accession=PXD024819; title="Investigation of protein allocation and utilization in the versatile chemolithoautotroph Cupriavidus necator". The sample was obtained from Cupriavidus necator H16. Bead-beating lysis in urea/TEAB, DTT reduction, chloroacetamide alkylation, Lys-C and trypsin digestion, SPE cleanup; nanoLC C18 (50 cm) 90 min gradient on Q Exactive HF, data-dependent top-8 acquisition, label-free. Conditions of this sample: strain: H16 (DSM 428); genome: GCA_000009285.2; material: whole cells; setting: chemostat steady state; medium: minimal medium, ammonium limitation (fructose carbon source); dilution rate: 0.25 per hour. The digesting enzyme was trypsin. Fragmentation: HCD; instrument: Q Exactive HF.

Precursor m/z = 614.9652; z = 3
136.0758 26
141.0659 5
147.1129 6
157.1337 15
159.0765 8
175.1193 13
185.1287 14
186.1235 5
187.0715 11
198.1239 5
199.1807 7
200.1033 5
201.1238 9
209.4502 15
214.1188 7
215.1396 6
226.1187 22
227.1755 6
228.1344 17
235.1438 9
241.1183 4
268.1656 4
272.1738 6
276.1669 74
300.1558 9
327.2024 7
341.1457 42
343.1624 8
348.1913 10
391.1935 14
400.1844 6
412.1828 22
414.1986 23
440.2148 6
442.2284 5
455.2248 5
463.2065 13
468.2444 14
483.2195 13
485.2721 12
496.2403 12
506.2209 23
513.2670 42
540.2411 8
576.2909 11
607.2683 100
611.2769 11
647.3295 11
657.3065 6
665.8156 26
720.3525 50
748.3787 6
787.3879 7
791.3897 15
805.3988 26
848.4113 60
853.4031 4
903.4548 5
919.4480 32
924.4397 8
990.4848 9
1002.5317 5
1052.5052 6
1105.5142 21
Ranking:
- ADLNVPQDAAGAITDDTR, 0.99
PTMs: none | Error: -1.0 ppm | Share of listed intensity explained: 75% | From protein: Phosphoglycerate kinase, chromosomal (cbbKC, P50319) | Location: 39-56 | Organism: Cupriavidus necator | Neutral mass: 1841.874 Da | Order not fixed by the main ion series: A1-D2, P6-Q7
Fragment annotation: 159.0765 = a2 | 175.1193 = y1 | 186.1235 = int(NV-CO) | 187.0715 = b2 | 198.1239 = int(PQ-CO) | 200.1033 = int(AAG) | 214.1188 = int(NV) | 215.1396 = int(IT) | 226.1187 = int(PQ) | 228.1344 = int(LN) | 276.1669 = y2 | 300.1558 = b3 | 327.2024 = int(LNV) | 341.1457 = int(PQD) | 343.1624 = int(DLN) | 391.1935 = y3 | 412.1828 = int(PQDA) | 414.1986 = b4 | 440.2148 = int(VPQD) | 442.2284 = int(DLNV) | 483.2195 = int(PQDAA) | 485.2721 = a5 | 496.2403 = b5-NH3 | 506.2209 = y4 | 513.2670 = b5 | 540.2411 = int(PQDAAG) | 607.2683 = y5 | 657.3065 = y13-NH3(2+) | 665.8156 = y13(2+) | 720.3525 = y6 | 791.3897 = y7 | 848.4113 = y8 | 853.4031 = b8 | 919.4480 = y9 | 924.4397 = b9 | 990.4848 = y10 | 1052.5052 = b11 | 1105.5142 = y11
Probably mixed in: IAYVTGGM[Oxidation]GGIGTAIC[Carbamidomethyl]QR [z=3] - 185.1287 = b2 | 348.1913 = b3 | 463.2065 = y3 | 576.2909 = y4 | 647.3295 = y5 | 748.3787 = y6 | 805.3988 = y7